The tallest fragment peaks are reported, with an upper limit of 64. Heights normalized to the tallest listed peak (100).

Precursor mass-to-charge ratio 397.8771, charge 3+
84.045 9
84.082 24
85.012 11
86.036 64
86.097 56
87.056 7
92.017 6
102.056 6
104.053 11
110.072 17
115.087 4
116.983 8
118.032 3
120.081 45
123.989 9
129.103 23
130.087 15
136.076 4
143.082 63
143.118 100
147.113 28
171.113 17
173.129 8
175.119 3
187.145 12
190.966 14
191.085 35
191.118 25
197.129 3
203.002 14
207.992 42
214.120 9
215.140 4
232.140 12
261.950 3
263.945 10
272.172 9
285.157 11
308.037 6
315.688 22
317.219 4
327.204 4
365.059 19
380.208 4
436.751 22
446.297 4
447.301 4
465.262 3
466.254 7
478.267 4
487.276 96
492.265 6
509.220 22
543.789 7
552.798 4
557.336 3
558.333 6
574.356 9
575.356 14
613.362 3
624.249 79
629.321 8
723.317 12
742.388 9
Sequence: SMTLEIREGR (prob. 99%)
Precursor mass error: +1.4 ppm
Bonds covered: 7 of 9
Organism: Mus musculus
Identified fragments:
487.28 → y8^2+
86.10 → imm L/I
191.09 → a2
315.69 → y5^2+
436.75 → y7^2+
232.14 → y2
104.05 → imm M
84.05 → imm E-H2O
742.39 → y6-NH3
543.79 → y9-H2O^2+
102.06 → imm E
380.21 → y6^2+
478.27 → y8-H2O^2+
552.80 → y9^2+
175.12 → y1

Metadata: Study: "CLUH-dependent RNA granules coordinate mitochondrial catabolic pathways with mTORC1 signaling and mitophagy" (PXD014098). Organism: Mus musculus. Recorded for this sample: material: primary hepatocytes; genotype: liver-specific Cluh knockout. Digestion enzyme: trypsin. Fragmentation was carried out by HCD, with Q Exactive as the instrument.